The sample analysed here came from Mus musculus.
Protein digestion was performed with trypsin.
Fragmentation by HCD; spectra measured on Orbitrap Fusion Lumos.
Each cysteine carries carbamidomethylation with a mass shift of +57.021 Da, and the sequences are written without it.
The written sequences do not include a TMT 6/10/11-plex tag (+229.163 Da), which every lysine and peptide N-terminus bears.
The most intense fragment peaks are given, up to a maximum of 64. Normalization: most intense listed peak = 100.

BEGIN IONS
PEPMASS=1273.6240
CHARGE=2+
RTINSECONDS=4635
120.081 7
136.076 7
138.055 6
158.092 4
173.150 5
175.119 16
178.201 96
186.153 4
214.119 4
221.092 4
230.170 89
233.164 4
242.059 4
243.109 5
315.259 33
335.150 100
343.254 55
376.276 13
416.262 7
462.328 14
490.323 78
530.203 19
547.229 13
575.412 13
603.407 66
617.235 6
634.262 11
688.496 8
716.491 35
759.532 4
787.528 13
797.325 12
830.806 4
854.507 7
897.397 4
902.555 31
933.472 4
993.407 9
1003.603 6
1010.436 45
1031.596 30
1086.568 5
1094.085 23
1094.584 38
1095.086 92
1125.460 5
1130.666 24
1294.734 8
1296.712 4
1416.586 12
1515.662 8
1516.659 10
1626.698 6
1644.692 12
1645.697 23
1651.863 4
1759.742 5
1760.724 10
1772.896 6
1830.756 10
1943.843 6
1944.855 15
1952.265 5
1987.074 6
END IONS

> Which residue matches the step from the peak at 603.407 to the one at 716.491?
The gap equals 113.084 and corresponds to leucine or isoleucine (L/I), which has a residue mass of 113.084.

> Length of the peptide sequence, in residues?
Residue count: 19.

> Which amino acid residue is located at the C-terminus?
Arginine (R)

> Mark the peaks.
[(120.081, "F immonium"), (136.076, "Y immonium"), (158.092, "y1-NH3"), (175.119, "y1"), (214.119, "internal-NV"), (230.170, "whole tag"), (315.259, "a1"), (335.150, "y2"), (343.254, "b1"), (462.328, "a2"), (490.323, "b2"), (530.203, "y4-NH3"), (547.229, "y4"), (575.412, "a3"), (603.407, "b3"), (617.235, "y5-NH3"), (634.262, "y5"), (688.496, "a4"), (716.491, "b4"), (759.532, "a5"), (787.528, "b5"), (797.325, "y6"), (902.555, "b6"), (993.407, "y8-NH3"), (1003.603, "a7"), (1010.436, "y8"), (1031.596, "b7"), (1125.460, "y9"), (1130.666, "b8"), (1416.586, "y11"), (1515.662, "y12"), (1516.659, "y12 13C"), (1626.698, "y13-H2O"), (1644.692, "y13"), (1645.697, "y13 13C"), (1830.756, "y15"), (1943.843, "y16")]

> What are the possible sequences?
LFLLADEVYQDNVYSPDCR
Confidence: 99%

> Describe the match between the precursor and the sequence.
Calculated m/z 1273.6254 implies an error of -1.1 ppm.

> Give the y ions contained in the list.
y1, y2, y4, y5, y6, y8, y9, y11, y12, y13, y15 and y16.